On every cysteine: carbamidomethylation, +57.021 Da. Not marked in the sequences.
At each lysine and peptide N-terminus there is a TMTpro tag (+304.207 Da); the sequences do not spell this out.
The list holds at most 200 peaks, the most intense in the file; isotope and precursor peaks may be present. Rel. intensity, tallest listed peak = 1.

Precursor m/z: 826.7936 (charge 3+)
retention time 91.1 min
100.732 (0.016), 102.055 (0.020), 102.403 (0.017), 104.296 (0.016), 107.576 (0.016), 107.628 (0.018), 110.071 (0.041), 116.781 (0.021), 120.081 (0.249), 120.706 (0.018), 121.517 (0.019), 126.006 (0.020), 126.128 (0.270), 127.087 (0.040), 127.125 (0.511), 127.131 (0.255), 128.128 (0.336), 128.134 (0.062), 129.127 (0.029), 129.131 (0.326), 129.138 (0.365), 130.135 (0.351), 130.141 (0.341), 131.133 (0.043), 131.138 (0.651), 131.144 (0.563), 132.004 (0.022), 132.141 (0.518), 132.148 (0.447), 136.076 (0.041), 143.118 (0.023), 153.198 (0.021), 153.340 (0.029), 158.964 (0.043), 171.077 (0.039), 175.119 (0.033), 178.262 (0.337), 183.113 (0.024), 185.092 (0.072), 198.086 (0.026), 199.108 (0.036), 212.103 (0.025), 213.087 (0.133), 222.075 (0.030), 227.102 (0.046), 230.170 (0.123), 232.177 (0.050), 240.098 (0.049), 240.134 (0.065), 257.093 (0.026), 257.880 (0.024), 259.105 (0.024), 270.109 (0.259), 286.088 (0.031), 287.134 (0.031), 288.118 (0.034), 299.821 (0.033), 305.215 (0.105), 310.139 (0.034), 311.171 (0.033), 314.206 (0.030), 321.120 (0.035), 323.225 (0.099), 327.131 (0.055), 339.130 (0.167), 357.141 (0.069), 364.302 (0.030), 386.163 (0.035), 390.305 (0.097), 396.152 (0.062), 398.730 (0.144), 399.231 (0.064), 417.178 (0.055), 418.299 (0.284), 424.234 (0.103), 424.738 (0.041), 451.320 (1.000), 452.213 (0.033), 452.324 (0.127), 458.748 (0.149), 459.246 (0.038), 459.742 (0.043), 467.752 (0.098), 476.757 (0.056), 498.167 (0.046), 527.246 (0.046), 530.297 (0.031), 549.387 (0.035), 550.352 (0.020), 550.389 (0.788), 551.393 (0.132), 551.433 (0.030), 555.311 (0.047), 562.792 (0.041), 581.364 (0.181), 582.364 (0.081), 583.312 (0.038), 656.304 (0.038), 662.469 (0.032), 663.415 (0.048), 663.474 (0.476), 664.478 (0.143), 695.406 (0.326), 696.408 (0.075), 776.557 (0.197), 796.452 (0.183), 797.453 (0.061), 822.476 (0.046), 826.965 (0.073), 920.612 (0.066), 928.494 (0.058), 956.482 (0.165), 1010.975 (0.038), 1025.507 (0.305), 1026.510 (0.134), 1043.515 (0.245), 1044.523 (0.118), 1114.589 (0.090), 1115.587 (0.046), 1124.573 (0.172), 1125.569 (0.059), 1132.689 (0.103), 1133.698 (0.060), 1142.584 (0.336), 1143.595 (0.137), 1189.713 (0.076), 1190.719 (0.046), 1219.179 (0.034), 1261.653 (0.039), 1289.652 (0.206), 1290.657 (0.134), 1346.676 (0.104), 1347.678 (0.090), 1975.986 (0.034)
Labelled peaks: y1 451.320 | y2 550.389 | reporter ion 131.138 | reporter ion 131.144 | reporter ion 132.141 | reporter ion 127.125 | y3 663.474 | reporter ion 132.148 | reporter ion 129.138 | reporter ion 130.135 | reporter ion 130.141 | b7 1142.584 | reporter ion 128.128 | b3 695.406 | reporter ion 129.131 | b6-H2O 1025.507 | b1 418.299 | reporter ion 126.128 | int(GPD) 270.109 | reporter ion 127.131 | immonium F 120.081 | b6 1043.515 | b8 1289.652 | y4 776.557 | b4 796.452 | b2 581.364 | b7-H2O 1124.573 | b5 956.482 | y3 M+1 664.478 | b7 M+1 1143.595 | b8 M+1 1290.657 | b6-H2O M+1 1026.510 | int(PD) 213.087 | y2 M+1 551.393 | y1 M+1 452.324 | b6 M+1 1044.523 | tag ion 305.215 | b9 1346.676 | y8 1132.689 | a1 390.305 | a7 1114.589 | b9 M+1 1347.678 | b2 M+1 582.364 | y9 1189.713 | b3 M+1 696.408 | int(PD-CO) 185.092 | int(PDGS) 357.141 | y6 920.612 | reporter ion 128.134 | b4 M+1 797.453 | y8 M+1 1133.698 | b7-H2O M+1 1125.569 | a5 928.494 | int(GPDG) 327.131 | int(FGPD) 417.178 | y9 M+1 1190.719 | a7 M+1 1115.587 | reporter ion 131.133 | immonium Y 136.076 | a8 1261.653 | int(PDGSLL) 583.312 | int(SLL) 314.206 | reporter ion 129.127
What it could be:
1. LYNTCSVFGPDGSLLVK (confidence 99%)
Elemental formula: C100[13C]14H182N22[15N]4O32S
Calculated mass: 2477.3485 Da
Mass error: +4.2 ppm
Bond coverage: 14 of 16
Source protein: Omega-amidase NIT2 (Nit2, Q9JHW2)
Location: 93-109

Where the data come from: Sample: Mus musculus. Experimental condition: material: heart. Proteolytic enzyme: trypsin. Instrument: Orbitrap Fusion Lumos, HCD.